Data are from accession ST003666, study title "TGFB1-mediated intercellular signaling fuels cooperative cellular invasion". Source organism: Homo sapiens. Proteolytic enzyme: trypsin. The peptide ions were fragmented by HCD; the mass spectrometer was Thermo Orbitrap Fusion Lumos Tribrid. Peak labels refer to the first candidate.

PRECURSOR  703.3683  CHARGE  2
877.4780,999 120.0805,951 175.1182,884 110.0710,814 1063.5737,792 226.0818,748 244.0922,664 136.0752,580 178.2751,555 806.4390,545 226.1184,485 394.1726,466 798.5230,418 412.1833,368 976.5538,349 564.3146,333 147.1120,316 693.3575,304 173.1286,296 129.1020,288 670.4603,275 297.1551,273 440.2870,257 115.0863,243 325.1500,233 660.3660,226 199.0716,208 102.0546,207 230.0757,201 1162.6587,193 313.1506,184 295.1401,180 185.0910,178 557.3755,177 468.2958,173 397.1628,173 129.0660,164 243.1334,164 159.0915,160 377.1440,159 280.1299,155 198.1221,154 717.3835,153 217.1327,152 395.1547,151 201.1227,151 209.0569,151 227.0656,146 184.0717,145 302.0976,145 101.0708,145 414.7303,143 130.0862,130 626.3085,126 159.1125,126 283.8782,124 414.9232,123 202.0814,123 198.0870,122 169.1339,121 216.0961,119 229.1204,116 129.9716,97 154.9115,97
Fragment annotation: 175.1182 = y1 | 564.3146 = y4 | 693.3575 = y5 | 806.4390 = y6 | 877.4780 = y7 | 976.5538 = y8 | 1063.5737 = y9 | 1162.6587 = y10 | 244.0922 = b2 | 226.0818 = b2-H2O | 227.0656 = b2-NH3 | 325.1500 = b3-H2O | 412.1833 = b4-H2O | 102.0546 = a1 | 216.0961 = a2 | 243.1334 = int LE | 120.0805 = immonium F
Ranked matches:
1. ENVSVALEFLER - firm, 99%
Elemental formula: C62H100N16O21 | Calculated monoisotopic mass: 1404.7249 Da | Matched intensity: 43% | Backbone bonds with an ion: 8 of 11 | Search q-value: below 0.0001 | From protein: Filamin-C (FLNC, Q14315) | Location: 98-109 | Protein's organism: Homo sapiens | Precursor neutral mass: 1404.722 Da